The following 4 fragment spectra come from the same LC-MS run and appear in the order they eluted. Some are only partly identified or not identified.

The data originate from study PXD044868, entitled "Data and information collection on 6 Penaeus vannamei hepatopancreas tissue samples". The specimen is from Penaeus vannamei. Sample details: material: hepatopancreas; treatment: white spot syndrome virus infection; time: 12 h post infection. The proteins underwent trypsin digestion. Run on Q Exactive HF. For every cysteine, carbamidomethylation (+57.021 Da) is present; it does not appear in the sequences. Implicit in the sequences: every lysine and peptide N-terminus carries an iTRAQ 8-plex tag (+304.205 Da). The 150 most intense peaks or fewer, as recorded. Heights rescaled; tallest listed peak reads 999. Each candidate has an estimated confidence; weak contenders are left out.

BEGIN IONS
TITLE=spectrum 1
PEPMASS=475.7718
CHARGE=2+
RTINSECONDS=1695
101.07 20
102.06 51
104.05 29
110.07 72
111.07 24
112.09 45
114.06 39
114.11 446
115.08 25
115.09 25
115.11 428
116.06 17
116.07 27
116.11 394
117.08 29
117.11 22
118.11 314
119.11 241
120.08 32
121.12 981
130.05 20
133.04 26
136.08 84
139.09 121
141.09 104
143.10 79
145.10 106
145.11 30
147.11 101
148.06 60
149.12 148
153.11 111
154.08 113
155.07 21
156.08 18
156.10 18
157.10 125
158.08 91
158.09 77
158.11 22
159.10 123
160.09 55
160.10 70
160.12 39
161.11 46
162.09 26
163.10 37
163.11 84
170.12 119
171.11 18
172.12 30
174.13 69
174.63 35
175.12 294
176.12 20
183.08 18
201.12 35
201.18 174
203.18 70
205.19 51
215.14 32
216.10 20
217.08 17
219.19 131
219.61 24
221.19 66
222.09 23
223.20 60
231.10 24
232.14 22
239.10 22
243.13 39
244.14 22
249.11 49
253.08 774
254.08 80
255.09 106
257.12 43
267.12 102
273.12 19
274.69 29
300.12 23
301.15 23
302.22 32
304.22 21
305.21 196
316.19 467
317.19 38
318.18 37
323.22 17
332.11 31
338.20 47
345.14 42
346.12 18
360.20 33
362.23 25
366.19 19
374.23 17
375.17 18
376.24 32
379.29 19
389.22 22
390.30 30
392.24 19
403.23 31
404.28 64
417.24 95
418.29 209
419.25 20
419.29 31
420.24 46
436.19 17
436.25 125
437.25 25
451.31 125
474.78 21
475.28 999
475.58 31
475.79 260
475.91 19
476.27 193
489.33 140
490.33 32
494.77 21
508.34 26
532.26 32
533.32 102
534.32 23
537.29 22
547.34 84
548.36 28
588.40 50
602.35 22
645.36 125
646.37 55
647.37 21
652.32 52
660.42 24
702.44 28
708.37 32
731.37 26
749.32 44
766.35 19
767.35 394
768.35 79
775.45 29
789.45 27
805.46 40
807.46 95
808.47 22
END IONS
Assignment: none found

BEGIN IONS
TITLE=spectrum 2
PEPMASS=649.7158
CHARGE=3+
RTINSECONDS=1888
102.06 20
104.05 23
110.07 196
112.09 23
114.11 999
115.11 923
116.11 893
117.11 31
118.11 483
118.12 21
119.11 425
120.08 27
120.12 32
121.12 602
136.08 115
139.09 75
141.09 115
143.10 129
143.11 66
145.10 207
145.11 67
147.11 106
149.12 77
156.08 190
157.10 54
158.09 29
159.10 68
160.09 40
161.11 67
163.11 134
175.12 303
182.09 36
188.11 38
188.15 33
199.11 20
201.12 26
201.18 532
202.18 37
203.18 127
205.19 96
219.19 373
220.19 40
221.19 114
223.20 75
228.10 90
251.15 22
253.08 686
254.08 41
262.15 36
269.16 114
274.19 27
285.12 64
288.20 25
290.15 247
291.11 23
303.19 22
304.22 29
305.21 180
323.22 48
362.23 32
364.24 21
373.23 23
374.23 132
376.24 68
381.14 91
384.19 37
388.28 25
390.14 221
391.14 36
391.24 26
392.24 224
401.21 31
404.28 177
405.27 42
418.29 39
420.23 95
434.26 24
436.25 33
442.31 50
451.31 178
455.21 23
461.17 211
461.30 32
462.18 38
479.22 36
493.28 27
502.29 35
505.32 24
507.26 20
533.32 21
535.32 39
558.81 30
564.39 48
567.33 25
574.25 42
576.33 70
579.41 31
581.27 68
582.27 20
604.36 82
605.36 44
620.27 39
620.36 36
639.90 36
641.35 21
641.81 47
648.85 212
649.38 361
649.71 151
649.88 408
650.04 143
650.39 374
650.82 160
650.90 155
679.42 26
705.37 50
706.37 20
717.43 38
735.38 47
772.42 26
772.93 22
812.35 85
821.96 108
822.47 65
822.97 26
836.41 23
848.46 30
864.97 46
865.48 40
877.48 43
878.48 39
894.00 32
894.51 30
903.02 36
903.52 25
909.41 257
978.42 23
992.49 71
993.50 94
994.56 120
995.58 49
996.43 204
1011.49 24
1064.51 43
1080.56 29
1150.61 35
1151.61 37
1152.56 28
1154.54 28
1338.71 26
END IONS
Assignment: VGDEMLDKK
Conf.: medium
Ions assigned: 102.06 is immonium E | 104.05 is immonium M | 114.11 is reporter | 115.11 is reporter | 116.11 is reporter | 117.11 is reporter | 118.11 is reporter | 118.12 is reporter | 119.11 is reporter | 120.12 is reporter | 121.12 is reporter | 404.28 is b1 | 442.31 is y2++ | 451.31 is y1 | 461.30 is b2 | 576.33 is b3 | 649.71 is precursor+++ | 650.04 is precursor+++ M+1 | 705.37 is b4 | 706.37 is b4 M+1 | 772.42 is y8++ | 772.93 is y8++ M+1 | 836.41 is b5 | 1064.51 is b7

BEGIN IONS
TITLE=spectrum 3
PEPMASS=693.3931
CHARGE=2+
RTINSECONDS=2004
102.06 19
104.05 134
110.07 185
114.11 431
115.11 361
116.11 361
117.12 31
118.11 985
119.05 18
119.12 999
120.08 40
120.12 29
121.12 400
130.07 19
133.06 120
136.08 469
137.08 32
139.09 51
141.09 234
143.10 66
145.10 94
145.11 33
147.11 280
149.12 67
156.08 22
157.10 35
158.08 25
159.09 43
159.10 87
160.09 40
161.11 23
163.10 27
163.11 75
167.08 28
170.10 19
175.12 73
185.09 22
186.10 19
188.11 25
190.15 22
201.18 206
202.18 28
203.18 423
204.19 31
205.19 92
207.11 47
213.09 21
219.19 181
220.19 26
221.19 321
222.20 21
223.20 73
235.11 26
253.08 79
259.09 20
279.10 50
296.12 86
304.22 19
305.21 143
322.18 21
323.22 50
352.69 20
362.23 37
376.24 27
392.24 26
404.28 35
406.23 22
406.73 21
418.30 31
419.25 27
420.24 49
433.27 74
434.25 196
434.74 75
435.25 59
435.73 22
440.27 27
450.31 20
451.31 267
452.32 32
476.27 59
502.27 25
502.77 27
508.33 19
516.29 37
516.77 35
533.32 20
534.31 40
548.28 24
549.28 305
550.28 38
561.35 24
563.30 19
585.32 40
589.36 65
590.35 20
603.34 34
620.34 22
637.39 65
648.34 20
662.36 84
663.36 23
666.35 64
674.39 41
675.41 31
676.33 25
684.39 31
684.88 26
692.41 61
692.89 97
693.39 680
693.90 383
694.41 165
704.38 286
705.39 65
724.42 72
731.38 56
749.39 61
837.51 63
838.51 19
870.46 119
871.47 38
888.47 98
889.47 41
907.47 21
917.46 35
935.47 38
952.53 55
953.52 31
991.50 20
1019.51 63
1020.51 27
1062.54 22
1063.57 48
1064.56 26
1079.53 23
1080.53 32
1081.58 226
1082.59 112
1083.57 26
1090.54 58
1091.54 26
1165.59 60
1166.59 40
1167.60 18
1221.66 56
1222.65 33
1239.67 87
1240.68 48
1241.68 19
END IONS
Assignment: EDISDAK
Conf.: low
Ions assigned: 102.06 is immonium E | 114.11 is reporter | 115.11 is reporter | 116.11 is reporter | 117.12 is reporter | 118.11 is reporter | 119.12 is reporter | 120.12 is reporter | 121.12 is reporter | 419.25 is y5++ | 434.25 is b1 | 451.31 is y1 | 452.32 is y1 M+1 | 549.28 is b2 | 550.28 is b2 M+1 | 637.39 is y3 | 662.36 is b3 | 684.39 is precursor-H2O++ | 684.88 is precursor-H2O++ M+1 | 724.42 is y4 | 731.38 is b4-H2O | 749.39 is b4 | 837.51 is y5 | 917.46 is b6-H2O | 935.47 is b6 | 952.53 is y6

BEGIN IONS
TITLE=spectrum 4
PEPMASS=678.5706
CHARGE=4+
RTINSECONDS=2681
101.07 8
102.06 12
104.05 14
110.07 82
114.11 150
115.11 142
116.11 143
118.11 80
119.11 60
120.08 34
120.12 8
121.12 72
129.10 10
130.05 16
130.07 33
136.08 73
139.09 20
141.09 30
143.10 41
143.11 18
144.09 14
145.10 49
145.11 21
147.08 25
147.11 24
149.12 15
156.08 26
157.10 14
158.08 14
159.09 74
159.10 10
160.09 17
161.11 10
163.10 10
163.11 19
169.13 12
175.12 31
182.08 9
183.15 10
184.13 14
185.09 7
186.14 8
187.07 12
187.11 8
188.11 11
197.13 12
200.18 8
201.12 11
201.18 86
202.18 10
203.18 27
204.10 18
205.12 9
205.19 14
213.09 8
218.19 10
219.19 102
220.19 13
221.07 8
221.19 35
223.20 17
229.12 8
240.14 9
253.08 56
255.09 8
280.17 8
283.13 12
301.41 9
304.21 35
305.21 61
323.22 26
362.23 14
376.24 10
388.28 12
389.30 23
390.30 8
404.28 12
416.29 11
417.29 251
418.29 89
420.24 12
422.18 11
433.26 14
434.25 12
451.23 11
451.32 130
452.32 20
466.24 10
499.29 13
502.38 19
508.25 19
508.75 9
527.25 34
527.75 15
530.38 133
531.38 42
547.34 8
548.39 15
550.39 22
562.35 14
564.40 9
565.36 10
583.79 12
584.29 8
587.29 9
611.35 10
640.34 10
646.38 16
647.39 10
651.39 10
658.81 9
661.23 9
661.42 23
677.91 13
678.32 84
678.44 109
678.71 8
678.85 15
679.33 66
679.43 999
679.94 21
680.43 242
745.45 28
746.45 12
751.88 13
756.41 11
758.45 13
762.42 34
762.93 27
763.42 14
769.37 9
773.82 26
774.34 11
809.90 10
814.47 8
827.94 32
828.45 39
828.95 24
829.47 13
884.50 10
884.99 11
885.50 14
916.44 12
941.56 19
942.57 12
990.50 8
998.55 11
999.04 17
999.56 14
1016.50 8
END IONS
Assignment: GHTWDNWDDDWEKVDGQ
Conf.: medium
Ions assigned: 101.07 is immonium Q | 102.06 is immonium E | 110.07 is immonium H | 114.11 is reporter | 115.11 is reporter | 116.11 is reporter | 118.11 is reporter | 119.11 is reporter | 120.12 is reporter | 121.12 is reporter | 130.05 is y1-NH3 | 147.08 is y1 | 159.09 is immonium W | 187.07 is y2-NH3 | 204.10 is y2 | 362.23 is b1 | 451.23 is b5++ | 499.29 is b2 | 508.25 is b6++ | 508.75 is b6++ M+1 | 658.81 is b8++ | 773.82 is b10++